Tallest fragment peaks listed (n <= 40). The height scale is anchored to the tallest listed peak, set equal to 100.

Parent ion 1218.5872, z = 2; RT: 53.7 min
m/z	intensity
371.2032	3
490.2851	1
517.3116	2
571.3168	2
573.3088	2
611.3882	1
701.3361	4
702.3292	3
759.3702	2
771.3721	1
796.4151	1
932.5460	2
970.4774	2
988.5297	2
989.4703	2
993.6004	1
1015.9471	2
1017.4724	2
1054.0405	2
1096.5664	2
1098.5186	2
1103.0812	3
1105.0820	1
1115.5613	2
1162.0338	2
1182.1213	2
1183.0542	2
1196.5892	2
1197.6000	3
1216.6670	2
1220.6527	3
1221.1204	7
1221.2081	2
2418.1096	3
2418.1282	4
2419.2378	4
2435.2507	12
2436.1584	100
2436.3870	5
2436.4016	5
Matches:
1. LETDLEISDPLSEYEMLSHSK: probable
Modifications: none
Chemical formula: C105H166N24O40S
Precursor mass error: +7.6 ppm
Explained intensity: 57%
Neutral mass: 2435.160 Da
Interpreted peaks:
| m/z | ion |
|---|---|
| 371.2032 | y3 |
| 571.3168 | y5 |
| 989.4703 | y17++ |
| 1162.0338 | y20++ |
| 701.3361 | b6 |
| 702.3292 | y12-NH3++ |
| 796.4151 | b7-H2O |
| 2436.1584 | precursor |

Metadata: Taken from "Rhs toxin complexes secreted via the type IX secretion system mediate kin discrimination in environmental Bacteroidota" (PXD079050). Taxonomy: Chryseobacterium nematophagum. Sample conditions: material: culture supernatant (secreted proteins); time: overnight culture; extract: TCA precipitation. Proteolysis was carried out with trypsin. Analysis was carried out on timsTOF HT.